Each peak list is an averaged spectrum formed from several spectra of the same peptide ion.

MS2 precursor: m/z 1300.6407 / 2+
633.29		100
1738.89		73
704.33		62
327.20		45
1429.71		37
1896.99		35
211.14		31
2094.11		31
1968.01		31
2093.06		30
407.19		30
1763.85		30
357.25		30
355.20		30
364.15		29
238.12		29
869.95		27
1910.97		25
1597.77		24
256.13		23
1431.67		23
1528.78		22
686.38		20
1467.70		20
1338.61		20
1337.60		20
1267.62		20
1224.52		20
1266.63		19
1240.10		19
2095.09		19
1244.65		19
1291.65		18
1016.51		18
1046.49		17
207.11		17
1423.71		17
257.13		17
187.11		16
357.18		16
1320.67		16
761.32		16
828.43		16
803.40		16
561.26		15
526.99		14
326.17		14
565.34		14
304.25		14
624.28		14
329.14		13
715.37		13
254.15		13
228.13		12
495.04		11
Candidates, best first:
1) AYELN[Deamidated]VFSFFHLSQLVAPEMEK (highly likely, 90%)
Modified residues: deamidation on N5 | Chemical formula: C122H178N26O35S | Theoretical neutral mass: 2599.2669 Da | Bond coverage: 7 of 21 | Source protein: 7alpha-hydroxysteroid dehydrogenase (hdhA, P0AET8) | Position in protein: 114-135 | Protein's organism: Escherichia coli | Order taken from the database: A1-E3, L4-F9, F10-H11, L12-L15, P18-E19, M20-K22
Identified fragments:
633.29		100 (y5)
1738.89		73 (unknown)
704.33		62 (y6)
327.20		45 (unknown)
1429.71		37 (unknown)
1896.99		35 (b16)
211.14		31 (unknown)
2094.11		31 (unknown)
1968.01		31 (b17)
2093.06		30 (unknown)
407.19		30 (y3)
1763.85		30 (unknown)
357.25		30 (unknown)
355.20		30 (unknown)
364.15		29 (b3)
238.12		29 (unknown)
869.95		27 (unknown)
1910.97		25 (unknown)
1597.77		24 (unknown)
256.13		23 (unknown)
1431.67		23 (unknown)
1528.78		22 (y13)
686.38		20 (unknown)
1467.70		20 (unknown)
1338.61		20 (b11-18)
1337.60		20 (unknown)
1267.62		20 (unknown)
1224.52		20 (unknown)
1266.63		19 (unknown)
1240.10		19 (unknown)
2095.09		19 (unknown)
1244.65		19 (y11)
1291.65		18 (p-18^2+)
1016.51		18 (unknown)
1046.49		17 (unknown)
207.11		17 (a2)
1423.71		17 (unknown)
257.13		17 (unknown)
187.11		16 (unknown)
357.18		16 (unknown)
1320.67		16 (unknown)
761.32		16 (unknown)
828.43		16 (unknown)
803.40		16 (y7)
561.26		15 (unknown)
526.99		14 (unknown)
326.17		14 (unknown)
565.34		14 (unknown)
304.25		14 (unknown)
624.28		14 (unknown)
329.14		13 (unknown)
715.37		13 (unknown)
254.15		13 (unknown)
228.13		12 (unknown)
495.04		11 (unknown)

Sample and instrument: Species of origin: Escherichia coli. Fragment ions were generated by HCD.